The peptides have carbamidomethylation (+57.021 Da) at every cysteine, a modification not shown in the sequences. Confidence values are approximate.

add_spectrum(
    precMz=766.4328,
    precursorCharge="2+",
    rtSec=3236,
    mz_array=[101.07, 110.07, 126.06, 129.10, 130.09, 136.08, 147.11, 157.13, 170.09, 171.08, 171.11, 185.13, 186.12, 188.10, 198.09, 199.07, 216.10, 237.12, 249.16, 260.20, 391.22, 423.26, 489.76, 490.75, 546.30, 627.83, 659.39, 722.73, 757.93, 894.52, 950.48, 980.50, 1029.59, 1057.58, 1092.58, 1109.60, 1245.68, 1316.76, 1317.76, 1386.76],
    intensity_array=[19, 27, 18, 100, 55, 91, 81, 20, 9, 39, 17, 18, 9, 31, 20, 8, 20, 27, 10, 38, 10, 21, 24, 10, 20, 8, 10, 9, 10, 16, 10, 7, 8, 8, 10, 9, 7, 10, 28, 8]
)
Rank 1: QSPTLQRNALYIK
Posterior probability: 0.90
Mods: none
Molecular formula: C68H114N20O20
Error: -0.5 ppm
Intensity explained: 69%
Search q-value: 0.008
Protein match: Ubiquitin carboxyl-terminal hydrolase 14 (Usp14, Q9JMA1)
Location: 301-313
Precursor neutral mass: 1530.851 Da
Residues whose order the peaks leave open: Q1-S2, P3-L10
Peaks accounted for: 147.11 is y1 +K, 260.20 is y2 +I, 423.26 is y3 +Y, 1316.76 is y11, 216.10 is b2 +QS, 1109.60 is b10, 129.10 is y1-H2O, 130.09 is y1-NH3, 1386.76 is y12-NH3, 198.09 is b2-H2O, 199.07 is b2-NH3, 489.76 is b9-H2O²⁺, 1092.58 is b10-NH3, 546.30 is b10-H2O²⁺, 627.83 is b11-H2O²⁺, 101.07 is a1, 188.10 is a2, 757.93 is prec-NH3²⁺, 157.13 is int AL-CO, 185.13 is int AL, 136.08 is imm Y

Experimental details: The biological material was derived from Mus musculus. Epithelial cells were lysed in boiling SDS buffer, digested with LysC by FASP and fractionated by SAX into pH fractions. Mucus samples were prepared by FASP with guanidinium chloride. Analysis was by nanoLC-MS/MS on a Q Exactive. Fragmentation by HCD.